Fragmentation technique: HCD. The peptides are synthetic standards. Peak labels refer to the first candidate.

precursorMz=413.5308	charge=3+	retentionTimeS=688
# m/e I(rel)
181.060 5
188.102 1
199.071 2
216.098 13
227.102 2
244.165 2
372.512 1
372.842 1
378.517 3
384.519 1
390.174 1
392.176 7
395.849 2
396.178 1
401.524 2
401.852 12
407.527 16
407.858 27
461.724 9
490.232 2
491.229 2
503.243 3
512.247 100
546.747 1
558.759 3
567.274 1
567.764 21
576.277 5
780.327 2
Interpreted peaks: y9++ at 512.247 | precursor-NH3+++ at 407.858 | y10-NH3++ at 567.764 | precursor-H2O+++ at 407.527 | b2 at 216.098 | y8++ at 461.724 | y10++ at 576.277 | y9-H2O++ at 503.243 | y2 at 244.165 | b2-NH3 at 199.071 | y4 at 491.229 | y10+++ at 384.519 | y10-H2O++ at 567.274 | a2 at 188.102
Interpretation: SQTSRTSSC(cam)PK 0.99
Elemental formula: C47H83N17O20S | Mass error: -1.2 ppm | Cleavages seen: 5 of 10 | Order not shown by the fragments: S4-S7, S8-C9, P10-K11